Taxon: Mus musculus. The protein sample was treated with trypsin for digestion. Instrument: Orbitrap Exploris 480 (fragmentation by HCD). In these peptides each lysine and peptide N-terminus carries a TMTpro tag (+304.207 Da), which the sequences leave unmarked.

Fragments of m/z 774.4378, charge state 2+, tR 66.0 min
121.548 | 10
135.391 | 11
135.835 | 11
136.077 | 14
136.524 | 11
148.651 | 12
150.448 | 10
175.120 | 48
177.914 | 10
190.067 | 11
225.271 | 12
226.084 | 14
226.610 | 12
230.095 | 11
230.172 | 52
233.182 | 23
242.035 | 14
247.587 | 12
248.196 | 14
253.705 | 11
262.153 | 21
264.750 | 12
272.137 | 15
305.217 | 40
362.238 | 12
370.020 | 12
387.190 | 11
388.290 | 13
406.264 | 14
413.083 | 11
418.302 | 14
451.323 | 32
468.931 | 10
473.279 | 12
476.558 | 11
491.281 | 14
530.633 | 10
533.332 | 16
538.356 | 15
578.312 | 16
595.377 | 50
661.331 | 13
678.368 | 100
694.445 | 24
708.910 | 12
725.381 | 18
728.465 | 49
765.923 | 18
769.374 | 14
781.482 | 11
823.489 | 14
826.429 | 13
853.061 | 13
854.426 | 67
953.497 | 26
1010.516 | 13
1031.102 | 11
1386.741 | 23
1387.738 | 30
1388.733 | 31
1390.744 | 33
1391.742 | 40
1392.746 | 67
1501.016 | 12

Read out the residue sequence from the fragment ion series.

The 2+ precursor ion, m/z 774.4378, has neutral mass 1546.861 Da.

Take water plus a proton (19.018) as the start and read the y series from the C-terminus:
y1 451.323: +432.305 = K(+304.21)
y2 538.356: +87.033 = S
y3 595.377: +57.021 = G
y4 694.445: +99.068 = V
y5 823.489: +129.044 = E
Interval from the last y ion to the full peptide (MH+): 724.38 = an unresolved gap

Here is the b series, read from the N-terminus and starting from a proton (1.007):
b1 362.238: +361.231 = G with the terminal +304.21
b2 491.281: +129.043 = E
b3 578.312: +87.031 = S
b4 725.381: +147.069 = F
b5 854.426: +129.045 = E
b6 953.497: +99.071 = V
b7 1010.516: +57.019 = G
(MH+ - H2O) less the final b ion: 519.34 = a gap, perhaps K(+304.21) + S

The peptide comes out as GESFEVGSK, calculated mass 1546.849 Da.

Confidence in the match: secure
Peak labels: 305.217 is cleaved tag | 362.238 is b1 | 451.323 is y1 | 491.281 is b2 | 538.356 is y2 | 578.312 is b3 | 595.377 is y3 | 694.445 is y4 | 725.381 is b4 | 765.923 is p-17^2 | 823.489 is y5 | 826.429 is a5 | 854.426 is b5 | 953.497 is b6 | 1010.516 is b7